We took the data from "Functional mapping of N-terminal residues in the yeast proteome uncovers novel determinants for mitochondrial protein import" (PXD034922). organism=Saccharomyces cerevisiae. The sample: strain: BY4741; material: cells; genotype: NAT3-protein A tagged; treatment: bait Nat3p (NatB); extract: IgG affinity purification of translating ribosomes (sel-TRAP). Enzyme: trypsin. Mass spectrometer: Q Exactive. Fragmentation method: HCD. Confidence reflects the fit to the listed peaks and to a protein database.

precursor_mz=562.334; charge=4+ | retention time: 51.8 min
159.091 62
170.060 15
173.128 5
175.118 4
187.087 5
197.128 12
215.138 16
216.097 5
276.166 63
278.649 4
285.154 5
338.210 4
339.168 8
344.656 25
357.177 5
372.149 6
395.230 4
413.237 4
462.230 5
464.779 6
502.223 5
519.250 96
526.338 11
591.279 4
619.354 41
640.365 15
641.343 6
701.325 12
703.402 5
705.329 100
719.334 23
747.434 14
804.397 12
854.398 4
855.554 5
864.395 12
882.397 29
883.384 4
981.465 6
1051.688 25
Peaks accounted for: 855.554 -> y7, 1051.688 -> y9 +PV, 526.338 -> y9²⁺, 747.434 -> y13²⁺, 413.237 -> b4, 640.365 -> b6 +IN, 703.402 -> y12-NH3²⁺, 338.210 -> b3-H2O, 395.230 -> b4-H2O, 215.138 -> a2
Possible sequences:
* EILGINLANEQPVLEKPLKK | strong, 90%
Calculated monoisotopic mass: 2245.3046 Da
Matched intensity: 15%
From protein: Regulatory protein SIR4 (SIR4, P11978)
Residues: 191-210
Order not fixed by the main ion series: E1-G4, I5-N6, A8-Q11, P12-V13, L14-K20